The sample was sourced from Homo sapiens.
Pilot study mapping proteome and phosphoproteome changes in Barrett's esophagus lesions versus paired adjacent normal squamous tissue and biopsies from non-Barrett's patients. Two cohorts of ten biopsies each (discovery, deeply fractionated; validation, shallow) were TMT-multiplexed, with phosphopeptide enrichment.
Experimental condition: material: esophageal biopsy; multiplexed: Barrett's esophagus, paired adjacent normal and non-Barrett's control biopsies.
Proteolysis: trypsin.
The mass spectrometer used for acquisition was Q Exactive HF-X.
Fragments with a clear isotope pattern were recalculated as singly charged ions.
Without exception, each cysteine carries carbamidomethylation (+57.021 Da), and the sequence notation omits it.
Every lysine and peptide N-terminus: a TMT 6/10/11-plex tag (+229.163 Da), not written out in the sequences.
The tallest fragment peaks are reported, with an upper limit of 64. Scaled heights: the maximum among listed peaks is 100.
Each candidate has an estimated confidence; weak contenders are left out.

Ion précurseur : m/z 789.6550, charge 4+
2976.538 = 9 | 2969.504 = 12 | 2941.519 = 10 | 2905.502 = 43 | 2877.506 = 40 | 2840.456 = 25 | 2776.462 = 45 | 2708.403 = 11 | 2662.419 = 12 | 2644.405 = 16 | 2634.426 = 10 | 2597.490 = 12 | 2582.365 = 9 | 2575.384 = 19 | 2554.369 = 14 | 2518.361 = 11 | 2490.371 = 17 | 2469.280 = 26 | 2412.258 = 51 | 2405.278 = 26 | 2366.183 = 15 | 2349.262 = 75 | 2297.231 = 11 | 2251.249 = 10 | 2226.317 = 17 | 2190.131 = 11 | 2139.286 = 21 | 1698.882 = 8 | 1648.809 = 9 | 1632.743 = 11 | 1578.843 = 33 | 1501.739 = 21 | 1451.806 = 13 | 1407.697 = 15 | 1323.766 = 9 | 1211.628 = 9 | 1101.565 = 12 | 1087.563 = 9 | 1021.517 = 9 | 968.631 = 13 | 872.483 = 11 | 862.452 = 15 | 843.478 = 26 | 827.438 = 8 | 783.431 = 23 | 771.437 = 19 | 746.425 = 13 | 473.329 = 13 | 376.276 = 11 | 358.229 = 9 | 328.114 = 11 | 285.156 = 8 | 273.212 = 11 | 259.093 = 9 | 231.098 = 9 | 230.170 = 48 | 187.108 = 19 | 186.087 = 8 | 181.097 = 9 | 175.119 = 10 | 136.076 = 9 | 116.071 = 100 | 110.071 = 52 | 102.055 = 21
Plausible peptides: none found
Measured neutral mass: 3154.591 Da